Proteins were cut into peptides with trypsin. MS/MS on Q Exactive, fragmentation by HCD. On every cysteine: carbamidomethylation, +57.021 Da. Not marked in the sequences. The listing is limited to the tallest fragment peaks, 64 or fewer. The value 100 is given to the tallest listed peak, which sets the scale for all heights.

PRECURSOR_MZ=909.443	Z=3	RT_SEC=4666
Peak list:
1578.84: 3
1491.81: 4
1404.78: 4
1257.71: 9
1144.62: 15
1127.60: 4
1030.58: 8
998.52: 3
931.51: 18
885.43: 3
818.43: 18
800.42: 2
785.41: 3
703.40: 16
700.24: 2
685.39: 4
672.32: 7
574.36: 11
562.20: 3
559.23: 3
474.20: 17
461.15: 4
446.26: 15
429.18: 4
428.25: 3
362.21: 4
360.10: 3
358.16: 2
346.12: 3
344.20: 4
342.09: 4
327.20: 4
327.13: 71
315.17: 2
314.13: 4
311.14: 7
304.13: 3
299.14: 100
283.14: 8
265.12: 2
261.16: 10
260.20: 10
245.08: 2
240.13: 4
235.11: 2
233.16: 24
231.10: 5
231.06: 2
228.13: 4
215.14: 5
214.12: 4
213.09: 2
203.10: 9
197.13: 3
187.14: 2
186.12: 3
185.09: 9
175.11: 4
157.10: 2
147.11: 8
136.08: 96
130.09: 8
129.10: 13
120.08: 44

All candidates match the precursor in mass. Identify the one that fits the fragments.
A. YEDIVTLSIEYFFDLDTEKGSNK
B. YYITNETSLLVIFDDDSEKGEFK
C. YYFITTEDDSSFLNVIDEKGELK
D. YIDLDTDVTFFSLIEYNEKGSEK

C. b and y ions that find a matching peak: 2 for A, 2 for B, 15 for C and 1 for D.

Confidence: almost certain, 99%
Ion assignments:
imm F 120.08
y1-18 129.10
y1-17 130.09
imm Y 136.08
y1 147.11
TT-28 internal 175.11
TT-18 internal 185.09
KG internal 186.12
IT-28 internal 187.14
IT-18 internal 197.13
TT internal 203.10
TE-18 internal 213.09
NV internal 214.12
IT internal 215.14
LN internal 228.13
DD internal 231.06
TE internal 231.10
FI-28 internal 233.16
SF internal 235.11
ED internal 245.08
y2 260.20
FI internal 261.16
YF-28 internal 283.14
a2 299.14
YF internal 311.14
EKG internal 315.17
b2 327.13
LNV internal 327.20
EDD-18 internal 342.09
FIT-18 internal 344.20
TED internal 346.12
IDE internal 358.16
EDD internal 360.10
FIT internal 362.21
y4-18 428.25
y4 446.26
TEDD internal 461.15
b3 474.20
y5 574.36
y6-18 685.39
y6 703.40
y7-18 800.42
y7 818.43
y8 931.51
y9 1030.58
y10-17 1127.60
y10 1144.62
y11 1257.71
y12 1404.78
y13 1491.81
y14 1578.84